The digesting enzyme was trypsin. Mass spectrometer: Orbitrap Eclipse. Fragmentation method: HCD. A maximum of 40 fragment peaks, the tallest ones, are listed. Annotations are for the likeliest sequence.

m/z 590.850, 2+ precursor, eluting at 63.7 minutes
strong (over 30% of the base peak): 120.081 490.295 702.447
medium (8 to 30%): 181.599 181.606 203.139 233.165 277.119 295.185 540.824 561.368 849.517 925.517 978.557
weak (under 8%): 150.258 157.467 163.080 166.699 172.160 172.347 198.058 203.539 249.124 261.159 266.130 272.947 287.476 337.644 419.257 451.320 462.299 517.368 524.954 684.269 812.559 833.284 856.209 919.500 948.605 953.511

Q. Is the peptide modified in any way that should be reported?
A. Yes, it bears a TMTpro tag on the N-terminus.

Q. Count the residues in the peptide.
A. Peptide length = 8 residues.

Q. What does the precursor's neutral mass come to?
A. Evaluating 2 × (m/z − 1.00728) gives 1179.685 Da.

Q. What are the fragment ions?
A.
* 203.139 = y2 +AI
* 419.257 = b1 +(tmtpro)-N
* 490.295 = b2 +A
* 702.447 = b4 +VL
* 849.517 = b5 +F
* 978.557 = b6 +E
* 462.299 = a2
* 561.368 = a3
* 233.165 = LF-CO internal
* 249.124 = FE-CO internal
* 261.159 = LF internal
* 277.119 = FE internal
* 120.081 = imm F

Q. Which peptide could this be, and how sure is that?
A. (tmtpro)-NAVLFEAI
Certainty: fairly confident, 95%